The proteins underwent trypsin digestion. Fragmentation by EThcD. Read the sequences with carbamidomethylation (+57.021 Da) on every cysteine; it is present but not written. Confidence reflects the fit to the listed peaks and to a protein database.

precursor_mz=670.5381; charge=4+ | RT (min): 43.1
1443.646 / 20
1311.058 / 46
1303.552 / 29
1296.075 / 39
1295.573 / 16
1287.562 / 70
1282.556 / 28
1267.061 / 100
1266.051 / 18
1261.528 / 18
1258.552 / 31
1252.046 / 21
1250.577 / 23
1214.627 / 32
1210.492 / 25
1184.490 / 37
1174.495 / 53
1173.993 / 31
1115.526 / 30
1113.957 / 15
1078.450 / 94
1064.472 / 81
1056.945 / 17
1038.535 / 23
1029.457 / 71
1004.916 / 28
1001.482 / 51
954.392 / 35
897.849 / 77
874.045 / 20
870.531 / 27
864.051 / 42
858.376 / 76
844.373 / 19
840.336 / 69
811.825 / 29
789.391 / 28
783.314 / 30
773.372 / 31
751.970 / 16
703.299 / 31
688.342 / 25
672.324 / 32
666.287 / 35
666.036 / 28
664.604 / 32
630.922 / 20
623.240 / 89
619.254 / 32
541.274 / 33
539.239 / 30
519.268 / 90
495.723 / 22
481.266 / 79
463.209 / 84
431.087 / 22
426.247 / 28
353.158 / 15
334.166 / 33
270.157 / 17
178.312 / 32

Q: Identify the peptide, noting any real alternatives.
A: CRECRPGGSCAPCGGDLTFDPGPR 99%

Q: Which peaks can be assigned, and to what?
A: c2 (334.166), y4 (426.247), c3 (463.209), c8^2 (495.723), c9^2 (539.239), y5 (541.274), c10^2 (619.254), c4 (623.240), b17^3 (630.922), b18^3 (664.604), precursor-H2O^4 (666.036), precursor-NH3^4 (666.287), z6 (672.324), y6 (688.342), c12^2 (703.299), b20^3 (751.970), z7 (773.372), c13^2 (783.314), y7 (789.391), c14^2 (811.825), c15^2 (840.336), c16^2 (897.849), c17^2 (954.392), z9 (1001.482), c18^2 (1004.916), z20^2 (1029.457), c19^2 (1078.450), z11 (1115.526), z22^2 (1173.993), z22^2 isotope (1174.495), c21^2 (1184.490), z23^2 (1252.046), c23^2 (1261.528), z14 (1443.646)

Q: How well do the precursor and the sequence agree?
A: Expected m/z 670.5374; deviation +1.0 ppm.

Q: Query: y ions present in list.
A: y4, y5, y6 and y7.